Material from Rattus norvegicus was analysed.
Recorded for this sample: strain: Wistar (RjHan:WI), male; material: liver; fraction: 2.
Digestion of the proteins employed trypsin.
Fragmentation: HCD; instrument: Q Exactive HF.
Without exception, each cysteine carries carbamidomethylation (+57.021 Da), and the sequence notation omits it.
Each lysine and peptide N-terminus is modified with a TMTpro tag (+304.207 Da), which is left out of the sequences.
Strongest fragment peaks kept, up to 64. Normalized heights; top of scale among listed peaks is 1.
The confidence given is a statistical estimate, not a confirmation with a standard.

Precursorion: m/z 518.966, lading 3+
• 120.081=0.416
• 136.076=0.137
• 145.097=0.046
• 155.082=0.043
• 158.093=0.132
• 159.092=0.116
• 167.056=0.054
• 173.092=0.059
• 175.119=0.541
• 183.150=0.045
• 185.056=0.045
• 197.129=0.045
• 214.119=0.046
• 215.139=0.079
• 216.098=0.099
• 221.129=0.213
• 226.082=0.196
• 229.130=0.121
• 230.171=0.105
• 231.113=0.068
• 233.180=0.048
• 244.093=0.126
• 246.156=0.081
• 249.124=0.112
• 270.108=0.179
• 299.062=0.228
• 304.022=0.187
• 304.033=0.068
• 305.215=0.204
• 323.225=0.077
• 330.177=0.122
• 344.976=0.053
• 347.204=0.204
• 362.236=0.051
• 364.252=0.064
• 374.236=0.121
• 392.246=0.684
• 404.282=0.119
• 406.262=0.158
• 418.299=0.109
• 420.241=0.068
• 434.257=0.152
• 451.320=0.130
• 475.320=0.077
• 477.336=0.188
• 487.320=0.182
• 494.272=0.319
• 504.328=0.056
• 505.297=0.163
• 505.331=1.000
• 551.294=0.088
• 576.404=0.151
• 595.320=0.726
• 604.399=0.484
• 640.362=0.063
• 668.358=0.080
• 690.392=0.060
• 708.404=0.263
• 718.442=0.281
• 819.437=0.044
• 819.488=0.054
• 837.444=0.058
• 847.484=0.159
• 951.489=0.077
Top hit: SLVNELTFTAR
Conf.: 99%
Modifications: only the fixed ones
Chemical formula: C63[13C]7H116N16[15N]2O21
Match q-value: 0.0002
Protein: Delta(3,5)-Delta(2,4)-dienoyl-CoA isomerase, mitochondrial (Ech1, Q62651)
Position in protein: 219-229
Protein's organism: Rattus norvegicus
Order not fixed by the main ion series: none
Annotated peaks: {"b2": 505.331, "y5": 595.320, "b1": 392.246, "y1": 175.119, "b3": 604.399, "Imm-F": 120.081, "y4": 494.272, "b4": 718.442, "y6": 708.404, "TF-CO internal": 221.129, "whole tag": 305.215, "y3": 347.204, "NE-H2O internal": 226.082, "a2": 477.336, "b2-H2O": 487.320, "b5": 847.484, "a3": 576.404, "y1-NH3": 158.093, "NE internal": 244.093, "y3-NH3": 330.177, "y2-NH3": 229.130, "TF internal": 249.124, "NE-CO internal": 216.098, "y2": 246.156, "LT internal": 215.139, "y8": 951.489, "TF-H2O internal": 231.113, "a1": 364.252, "y6-H2O": 690.392, "TA internal": 173.092, "y7": 837.444, "a5": 819.488, "TA-CO internal": 145.097, "VN internal": 214.119, "LT-H2O internal": 197.129, "y7-H2O": 819.437, "TA-H2O internal": 155.082}